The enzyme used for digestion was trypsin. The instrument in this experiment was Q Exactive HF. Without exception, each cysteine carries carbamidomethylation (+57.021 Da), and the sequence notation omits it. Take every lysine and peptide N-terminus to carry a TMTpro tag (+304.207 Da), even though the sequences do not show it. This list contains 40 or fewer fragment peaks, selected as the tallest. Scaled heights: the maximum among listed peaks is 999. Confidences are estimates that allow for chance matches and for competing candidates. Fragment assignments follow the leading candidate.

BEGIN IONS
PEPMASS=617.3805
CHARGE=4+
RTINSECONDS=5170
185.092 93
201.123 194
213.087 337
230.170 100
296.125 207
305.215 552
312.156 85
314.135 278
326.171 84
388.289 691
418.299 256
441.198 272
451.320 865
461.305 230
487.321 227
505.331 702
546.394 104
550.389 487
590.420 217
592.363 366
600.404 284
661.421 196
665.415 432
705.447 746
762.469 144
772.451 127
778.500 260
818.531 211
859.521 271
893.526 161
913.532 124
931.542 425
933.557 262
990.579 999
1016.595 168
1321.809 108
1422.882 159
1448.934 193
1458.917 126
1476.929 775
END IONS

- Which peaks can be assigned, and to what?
  451.320: y1, 550.389: y2, 665.415: y3, 778.500: y4, 893.526: y5, 990.579: y6, 1422.882: y7, 418.299: b1, 505.331: b2, 931.542: b6, 1476.929: b8, 1016.595: y13-NH3^2+, 487.321: b2-H2O, 600.404: b3-H2O, 913.532: b6-H2O, 1458.917: b8-H2O, 590.420: a3, 1448.934: a8, 185.092: int PD-CO, 201.123: int SL, 213.087: int PD, 296.125: int PTD-H2O, 314.135: int PTD, 326.171: int PDL, 441.198: int PDLD, 546.394: int LK, 661.421: int DLK, 762.469: int TDLK, 859.521: int PTDLK, 305.215: cleaved tag

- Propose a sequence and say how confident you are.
  1. LSLPTDLKPDLDVK (prob. 99%)

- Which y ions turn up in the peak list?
  y1, y2, y3, y4, y5, y6 and y7.

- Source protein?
  Syntaxin-binding protein 5 (Stxbp5, Q9WU70), residues 759 to 772.

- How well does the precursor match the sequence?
  The computed m/z is 617.3804; the error is therefore +0.1 ppm.

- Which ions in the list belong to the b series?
  b1, b2, b6 and b8.